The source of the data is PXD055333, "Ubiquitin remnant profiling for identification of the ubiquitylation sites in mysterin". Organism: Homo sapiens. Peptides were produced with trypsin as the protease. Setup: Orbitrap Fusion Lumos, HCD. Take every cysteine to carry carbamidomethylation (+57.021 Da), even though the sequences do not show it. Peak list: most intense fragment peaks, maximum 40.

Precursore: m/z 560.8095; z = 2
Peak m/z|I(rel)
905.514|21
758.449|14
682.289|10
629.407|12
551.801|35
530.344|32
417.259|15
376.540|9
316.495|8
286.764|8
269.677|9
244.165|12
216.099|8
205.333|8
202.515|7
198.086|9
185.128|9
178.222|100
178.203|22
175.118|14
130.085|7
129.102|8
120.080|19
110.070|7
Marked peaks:
  120.080 imm(F)
  175.118 y1+
  198.086 b2-H2O+
  216.099 b2+
  417.259 y2+
  530.344 y3+
  551.801 prec-H2O++
  629.407 y4+
  758.449 y5+
  905.514 y6+
Possible identities:
1. QSFEVLK[GG]R	very high
Modifications: a diglycine remnant of ubiquitin on K7
Calculated mass: 1119.6037 Da
Matched intensity: 44%
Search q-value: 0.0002
Neutral mass: 1119.604 Da
Order not fixed by the main ion series: Q1-S2